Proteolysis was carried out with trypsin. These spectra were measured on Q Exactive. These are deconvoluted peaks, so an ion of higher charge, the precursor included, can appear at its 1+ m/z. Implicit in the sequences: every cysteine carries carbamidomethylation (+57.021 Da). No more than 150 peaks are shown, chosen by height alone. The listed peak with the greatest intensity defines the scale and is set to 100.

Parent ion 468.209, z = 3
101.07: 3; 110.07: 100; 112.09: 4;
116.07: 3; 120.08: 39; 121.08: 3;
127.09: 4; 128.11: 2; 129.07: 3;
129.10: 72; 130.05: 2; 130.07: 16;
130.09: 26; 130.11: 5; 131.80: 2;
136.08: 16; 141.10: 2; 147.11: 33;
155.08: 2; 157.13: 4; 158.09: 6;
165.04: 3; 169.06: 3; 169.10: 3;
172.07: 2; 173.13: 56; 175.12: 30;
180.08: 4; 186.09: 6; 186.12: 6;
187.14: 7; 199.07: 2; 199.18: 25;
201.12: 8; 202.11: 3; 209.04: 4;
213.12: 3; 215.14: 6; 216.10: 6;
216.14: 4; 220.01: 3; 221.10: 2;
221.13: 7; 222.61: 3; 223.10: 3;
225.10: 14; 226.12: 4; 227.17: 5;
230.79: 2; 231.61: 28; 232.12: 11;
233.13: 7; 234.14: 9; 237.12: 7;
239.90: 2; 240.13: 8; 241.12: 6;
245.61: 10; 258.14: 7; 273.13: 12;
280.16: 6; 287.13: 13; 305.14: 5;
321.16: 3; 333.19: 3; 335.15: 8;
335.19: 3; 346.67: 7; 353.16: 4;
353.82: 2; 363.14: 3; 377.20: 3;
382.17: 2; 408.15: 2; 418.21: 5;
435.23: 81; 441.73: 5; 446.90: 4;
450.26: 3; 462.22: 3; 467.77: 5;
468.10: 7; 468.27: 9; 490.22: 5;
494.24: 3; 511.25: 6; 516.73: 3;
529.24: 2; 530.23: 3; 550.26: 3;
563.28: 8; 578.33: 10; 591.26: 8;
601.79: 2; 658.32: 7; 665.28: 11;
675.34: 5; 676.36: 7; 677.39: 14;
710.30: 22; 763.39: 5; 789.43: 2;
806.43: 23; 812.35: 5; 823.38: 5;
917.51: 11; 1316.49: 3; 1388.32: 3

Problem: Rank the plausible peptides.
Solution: {"HSQHTFDDPYR": "confident, 99%"}

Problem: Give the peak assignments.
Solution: 175.12 (y(1)); 435.23 (y(3)); 550.26 (y(4)); 665.28 (y(5)); 812.35 (y(6)); 225.10 (b(2)); 353.16 (b(3)); 490.22 (b(4)); 245.61 (b(4)++); 591.26 (b(5)); 158.09 (y(1)-NH3); 321.16 (y(2)-NH3); 418.21 (y(3)-NH3); 516.73 (y(8)-H2O++); 335.15 (b(3)-H2O); 287.13 (b(5)-H2O++); 462.22 (a(4)); 101.07 (immonium Q); 110.07 (immonium H); 112.09 (immonium R-NH3); 120.08 (immonium F); 136.08 (immonium Y); 121.08 (immonium F iso1)

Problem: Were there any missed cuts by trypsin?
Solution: There are none.